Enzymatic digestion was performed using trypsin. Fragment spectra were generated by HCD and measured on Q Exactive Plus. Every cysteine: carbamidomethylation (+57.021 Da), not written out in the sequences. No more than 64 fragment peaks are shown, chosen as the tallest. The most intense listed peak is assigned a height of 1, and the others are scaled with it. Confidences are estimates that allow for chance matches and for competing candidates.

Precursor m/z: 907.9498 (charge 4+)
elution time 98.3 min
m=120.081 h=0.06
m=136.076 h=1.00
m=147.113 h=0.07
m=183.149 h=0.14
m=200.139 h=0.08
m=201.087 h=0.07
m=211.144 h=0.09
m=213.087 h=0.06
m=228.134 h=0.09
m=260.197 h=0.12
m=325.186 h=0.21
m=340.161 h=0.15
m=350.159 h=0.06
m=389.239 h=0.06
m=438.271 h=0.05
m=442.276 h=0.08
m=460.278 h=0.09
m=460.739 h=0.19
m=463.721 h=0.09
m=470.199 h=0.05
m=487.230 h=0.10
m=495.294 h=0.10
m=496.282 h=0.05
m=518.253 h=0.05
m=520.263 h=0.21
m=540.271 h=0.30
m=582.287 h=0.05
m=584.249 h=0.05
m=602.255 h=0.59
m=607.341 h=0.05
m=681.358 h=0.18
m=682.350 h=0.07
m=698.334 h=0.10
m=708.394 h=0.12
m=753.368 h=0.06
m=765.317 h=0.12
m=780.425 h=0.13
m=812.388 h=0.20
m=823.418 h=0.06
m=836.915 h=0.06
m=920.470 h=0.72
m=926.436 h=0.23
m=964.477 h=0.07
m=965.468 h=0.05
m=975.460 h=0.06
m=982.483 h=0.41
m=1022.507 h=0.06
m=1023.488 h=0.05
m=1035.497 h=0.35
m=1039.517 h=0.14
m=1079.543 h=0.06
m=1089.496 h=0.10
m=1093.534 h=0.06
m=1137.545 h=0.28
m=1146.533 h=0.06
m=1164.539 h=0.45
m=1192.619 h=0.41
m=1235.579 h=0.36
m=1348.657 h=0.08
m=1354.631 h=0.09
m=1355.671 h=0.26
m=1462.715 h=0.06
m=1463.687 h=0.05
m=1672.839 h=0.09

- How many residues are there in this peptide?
  35 residues.

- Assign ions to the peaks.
  y1+ +K at 147.113, y2+ +L at 260.197, y3+ +E at 389.239, y4+ +A at 460.278, y5+ +F at 607.341, y6+ +T at 708.394, y7+ +D at 823.418, y8+ +P at 920.470, y8++ at 460.739, y9+ +D at 1035.497, y9++ at 518.253, y10+ +E at 1164.539, y11+ +A at 1235.579, y12+ +L at 1348.657, y13+ +N at 1462.715, y15+ +PL at 1672.839, y21++ at 1137.545, b3+ +VAG at 228.134, b6+ +GPL at 495.294, b8+ +GE at 681.358, b9+ +V at 780.425, b11+ +SD at 982.483, b12+ +P at 1079.543, b13+ +I at 1192.619, b14+ +Y at 1355.671, y10-H2O+ at 1146.533, y18-NH3++ at 1023.488, b11-H2O+ at 964.477, a3+ at 200.139, internal-PL-CO at 183.149, internal-AE at 201.087, internal-PL at 211.144, internal-DP at 213.087, internal-PLN at 325.186, internal-PGGQ at 340.161, internal-PLNL at 438.271, internal-PGGQF at 487.230, internal-PGGQFD at 602.255, imm F at 120.081, imm Y at 136.076

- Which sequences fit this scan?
  VAGGPLGEVSDPIYPGGQFDPLNLAEDPDTFAELK
Match confidence: very strong, 99%

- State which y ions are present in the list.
  y1, y2, y3, y4, y5, y6, y7, y8, y9, y10, y11, y12, y13, y15 and y21.